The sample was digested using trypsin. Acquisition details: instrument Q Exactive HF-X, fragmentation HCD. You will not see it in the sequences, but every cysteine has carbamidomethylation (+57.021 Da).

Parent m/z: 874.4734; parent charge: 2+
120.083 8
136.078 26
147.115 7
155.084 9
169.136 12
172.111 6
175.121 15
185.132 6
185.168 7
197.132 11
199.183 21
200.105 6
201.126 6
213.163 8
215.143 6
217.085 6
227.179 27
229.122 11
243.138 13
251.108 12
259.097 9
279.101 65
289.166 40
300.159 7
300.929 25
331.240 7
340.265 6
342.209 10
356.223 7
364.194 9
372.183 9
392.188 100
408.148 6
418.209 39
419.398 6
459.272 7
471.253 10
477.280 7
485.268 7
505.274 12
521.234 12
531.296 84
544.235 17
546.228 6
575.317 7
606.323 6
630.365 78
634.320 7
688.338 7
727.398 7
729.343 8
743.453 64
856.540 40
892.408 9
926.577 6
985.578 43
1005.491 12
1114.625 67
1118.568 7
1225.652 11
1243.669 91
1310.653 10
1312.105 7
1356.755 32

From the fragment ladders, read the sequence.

The precursor has m/z 874.4734 and charge 2+, which gives a neutral mass of 1746.932 Da.

The y-ion series, read from the C-terminus, with a start of 19.018 (water plus a proton):
y1 175.121: +156.103 = R
y2 289.166: +114.045 = N
y3 418.209: +129.043 = E
y4 531.296: +113.087 = L/I
y5 630.365: +99.069 = V
y6 743.453: +113.088 = L/I
y7 856.540: +113.087 = L/I
y8 985.578: +129.038 = E
y9 1114.625: +129.047 = E
y10 1243.669: +129.044 = E
y11 1356.755: +113.086 = L/I
Mass difference, last y ion to MH+: 391.18 = a stretch of undetermined residues

The b ions, taken from the N-terminus, build up from a proton (1.007):
b2 279.101: +278.094 = a gap that could be D + Y, or F + M, or M + M(+15.99)
b3 392.188: +113.087 = L/I
b4 505.274: +113.086 = L/I
b5 634.320: +129.046 = E
b7 892.408: +258.088 = a mass that would fit E + E
b8 1005.491: +113.083 = L/I
b9 1118.568: +113.077 = L/I

So far the sequence reads {278.094}LLEEELLVLENR, with masses in place of the unread parts. I and L are not distinguished.

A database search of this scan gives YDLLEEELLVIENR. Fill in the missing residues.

YD weighs 278.090, for the gap of 278.094.
Total: 1746.904 Da calculated, 1746.932 Da from the precursor.

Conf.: almost certain, 99%
Annotation: [(136.078, "Y immonium"), (175.121, "y1"), (185.168, "int LV-CO"), (199.183, "int LL-CO"), (201.126, "int DL-CO"), (213.163, "int LV"), (215.143, "int LE-CO"), (227.179, "int LL"), (229.122, "int DL"), (243.138, "int LE"), (251.108, "a2"), (259.097, "int EE"), (279.101, "b2"), (289.166, "y2"), (342.209, "int DLL"), (356.223, "int LLE"), (364.194, "a3"), (372.183, "int LEE"), (392.188, "b3"), (418.209, "y3"), (471.253, "int DLLE"), (477.280, "a4"), (485.268, "int LLEE"), (505.274, "b4"), (531.296, "y4"), (606.323, "a5"), (630.365, "y5"), (634.320, "b5"), (743.453, "y6"), (856.540, "y7"), (892.408, "b7"), (985.578, "y8"), (1005.491, "b8"), (1114.625, "y9"), (1118.568, "b9"), (1225.652, "y10-H2O"), (1243.669, "y10"), (1356.755, "y11")]